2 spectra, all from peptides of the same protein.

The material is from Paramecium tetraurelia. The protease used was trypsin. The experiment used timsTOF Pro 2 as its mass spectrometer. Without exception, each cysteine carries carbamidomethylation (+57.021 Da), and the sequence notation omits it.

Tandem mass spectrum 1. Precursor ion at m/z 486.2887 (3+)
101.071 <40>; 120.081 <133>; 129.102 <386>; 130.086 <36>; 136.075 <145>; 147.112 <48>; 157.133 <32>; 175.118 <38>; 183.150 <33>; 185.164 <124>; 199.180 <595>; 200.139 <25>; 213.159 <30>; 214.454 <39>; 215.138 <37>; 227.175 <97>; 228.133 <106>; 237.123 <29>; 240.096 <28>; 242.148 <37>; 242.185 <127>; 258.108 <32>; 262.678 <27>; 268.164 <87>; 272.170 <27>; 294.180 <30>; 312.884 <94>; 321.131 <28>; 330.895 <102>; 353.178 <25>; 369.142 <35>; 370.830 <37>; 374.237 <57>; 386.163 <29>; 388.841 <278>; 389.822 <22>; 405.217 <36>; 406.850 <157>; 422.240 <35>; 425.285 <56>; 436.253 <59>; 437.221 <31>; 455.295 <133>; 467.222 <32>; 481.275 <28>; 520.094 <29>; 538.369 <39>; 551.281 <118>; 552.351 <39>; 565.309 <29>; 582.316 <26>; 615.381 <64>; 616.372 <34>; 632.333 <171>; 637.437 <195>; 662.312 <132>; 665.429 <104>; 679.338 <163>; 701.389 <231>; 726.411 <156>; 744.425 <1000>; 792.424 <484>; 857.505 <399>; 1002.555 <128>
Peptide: VLKNPIIQEQFK
Posterior probability: 99%
Assigned peaks:
* 792.424 = y6
* 129.102 = y1-H2O
* 637.437 = a6
* 679.338 = y5
* 120.081 = Imm-F
* 455.295 = b4
* 662.312 = y5-NH3
* 1002.555 = y8
* 185.164 = a2
* 551.281 = y4
* 665.429 = b6
* 268.164 = b5-NH3(2+)
* 147.112 = y1
* 101.071 = Imm-Q
* 552.351 = b5
* 130.086 = y1-NH3
* 405.217 = y3-NH3
* 422.240 = y3
* 294.180 = y2
* 213.159 = b2
* 386.163 = int QEQ

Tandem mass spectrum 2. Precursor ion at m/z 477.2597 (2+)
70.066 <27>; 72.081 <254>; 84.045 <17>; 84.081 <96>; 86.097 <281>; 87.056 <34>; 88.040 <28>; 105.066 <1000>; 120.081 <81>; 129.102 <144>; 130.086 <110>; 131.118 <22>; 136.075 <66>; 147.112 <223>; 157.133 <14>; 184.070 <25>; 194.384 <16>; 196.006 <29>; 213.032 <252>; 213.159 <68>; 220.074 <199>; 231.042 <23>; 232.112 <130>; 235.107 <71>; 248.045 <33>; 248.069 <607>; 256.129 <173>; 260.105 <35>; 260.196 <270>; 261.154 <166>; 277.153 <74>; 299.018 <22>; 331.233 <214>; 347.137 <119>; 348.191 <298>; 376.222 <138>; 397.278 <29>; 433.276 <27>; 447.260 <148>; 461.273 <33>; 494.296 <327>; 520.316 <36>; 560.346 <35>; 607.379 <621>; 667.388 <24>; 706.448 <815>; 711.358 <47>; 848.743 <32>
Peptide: SCVLYALK
Posterior probability: 99%
Assigned peaks:
* 706.448 = y6
* 607.379 = y5
* 248.069 = b2
* 494.296 = y4
* 348.191 = int LYA
* 86.097 = Imm-L/I
* 260.196 = y2
* 72.081 = Imm-V
* 147.112 = y1
* 331.233 = y3
* 220.074 = a2
* 447.260 = int VLYA
* 129.102 = y1-H2O
* 376.222 = int VLY
* 232.112 = int CV-CO
* 347.137 = b3
* 130.086 = y1-NH3
* 84.081 = Imm-K-NH3
* 277.153 = int LY
* 235.107 = int YA
* 213.159 = int VL
* 136.075 = Imm-Y
* 260.105 = int CV
* 461.273 = int LYAL

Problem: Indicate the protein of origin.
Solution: Condensin complex subunit 1 C-terminal domain-containing protein (GSPATT00015029001, A0DAQ5).

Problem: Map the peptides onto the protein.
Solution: SCVLYALK (313-320), VLKNPIIQEQFK (1007-1018).

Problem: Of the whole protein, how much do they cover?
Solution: 2% of the sequence (20 out of 1120 residues).